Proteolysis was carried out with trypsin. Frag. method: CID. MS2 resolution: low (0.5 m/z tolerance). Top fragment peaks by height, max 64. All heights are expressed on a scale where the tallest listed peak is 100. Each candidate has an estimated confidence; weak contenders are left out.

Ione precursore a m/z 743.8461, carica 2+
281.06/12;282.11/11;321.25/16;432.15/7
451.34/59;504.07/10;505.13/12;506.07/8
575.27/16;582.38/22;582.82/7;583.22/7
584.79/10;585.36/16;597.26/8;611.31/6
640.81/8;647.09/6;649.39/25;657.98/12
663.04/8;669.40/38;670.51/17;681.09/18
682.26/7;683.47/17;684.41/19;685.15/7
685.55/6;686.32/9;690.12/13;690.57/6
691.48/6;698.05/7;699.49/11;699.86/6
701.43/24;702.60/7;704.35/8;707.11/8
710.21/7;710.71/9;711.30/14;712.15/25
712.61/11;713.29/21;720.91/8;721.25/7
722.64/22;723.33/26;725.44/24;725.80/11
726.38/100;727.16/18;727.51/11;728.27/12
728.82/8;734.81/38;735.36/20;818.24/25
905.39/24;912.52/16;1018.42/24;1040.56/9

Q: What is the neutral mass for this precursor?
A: Take the m/z, subtract 1.00728, multiply what remains by 2, and you get 1485.678 Da.

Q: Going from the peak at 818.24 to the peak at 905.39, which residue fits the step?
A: It works out to 87.15, which fits serine (S) (residue mass 87.03).

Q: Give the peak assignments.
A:
  451.34 y1 +K(tmtpro)
  582.38 y2 +M
  669.40 y3 +S
  912.52 y5 +DQ
  1040.56 y6 +Q
  584.79 y7²⁺ +Q
  649.39 y8²⁺ +E
  575.27 b4
  690.12 b5 +D
  818.24 b6 +Q
  905.39 b7 +S
  1018.42 b8-H2O
  734.81 parent-H2O²⁺
  670.51 y3+i

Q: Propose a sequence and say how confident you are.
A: (ac)-M(ox)EQQDQSMK(tmtpro) (99%)